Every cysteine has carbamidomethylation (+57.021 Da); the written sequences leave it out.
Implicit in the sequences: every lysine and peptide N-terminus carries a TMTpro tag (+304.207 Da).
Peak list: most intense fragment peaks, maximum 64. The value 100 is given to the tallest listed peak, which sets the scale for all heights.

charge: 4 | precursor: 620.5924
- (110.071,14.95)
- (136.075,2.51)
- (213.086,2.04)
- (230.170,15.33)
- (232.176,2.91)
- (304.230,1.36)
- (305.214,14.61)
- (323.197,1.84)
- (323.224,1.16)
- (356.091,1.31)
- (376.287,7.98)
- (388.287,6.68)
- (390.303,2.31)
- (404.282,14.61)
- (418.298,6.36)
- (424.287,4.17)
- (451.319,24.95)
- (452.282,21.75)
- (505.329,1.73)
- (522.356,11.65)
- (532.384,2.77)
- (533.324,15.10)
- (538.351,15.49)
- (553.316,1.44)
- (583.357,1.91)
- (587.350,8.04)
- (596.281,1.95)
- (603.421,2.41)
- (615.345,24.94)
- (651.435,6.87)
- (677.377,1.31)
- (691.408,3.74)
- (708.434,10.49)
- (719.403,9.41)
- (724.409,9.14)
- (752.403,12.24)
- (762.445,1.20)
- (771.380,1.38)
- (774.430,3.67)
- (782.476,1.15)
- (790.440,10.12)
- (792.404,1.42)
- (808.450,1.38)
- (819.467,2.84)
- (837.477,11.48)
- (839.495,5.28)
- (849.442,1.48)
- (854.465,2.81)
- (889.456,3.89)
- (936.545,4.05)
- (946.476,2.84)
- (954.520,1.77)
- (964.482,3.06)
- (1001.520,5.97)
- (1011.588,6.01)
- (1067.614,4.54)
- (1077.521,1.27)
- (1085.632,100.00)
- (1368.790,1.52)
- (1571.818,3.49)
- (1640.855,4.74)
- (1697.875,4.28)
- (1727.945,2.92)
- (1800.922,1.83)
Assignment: FYHPDKEDGMLSK, probable
PTMs: only the fixed ones
Theoretical neutral mass: 2478.3399 Da
Share of listed intensity explained: 41%
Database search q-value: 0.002
Source protein: Complement C3 (C3, Q2UVX4)
Organism: Bos taurus
Peak labels:
Imm-H 110.07
Imm-Y 136.08
whole tag 305.21
a1 424.29
y1 451.32
b1 452.28
y2 538.35
a2 587.35
b2 615.35
y3 651.44
internal DKE 677.38
a3 724.41
b3 752.40
internal PDKE 774.43
y4 782.48
internal DKED 792.40
y5 839.50
internal PDKED 889.46
b5-H2O 946.48
y6 954.52
b5 964.48
b8 1640.86
b9 1697.88
y10 1727.95

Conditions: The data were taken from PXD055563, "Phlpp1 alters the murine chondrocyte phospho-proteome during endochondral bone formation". Source organism: Mus musculus. Experimental condition: material: chondrocytes; extract: total protein (unenriched); fraction: 11. Digested with trypsin. Instrument | Orbitrap Fusion Lumos.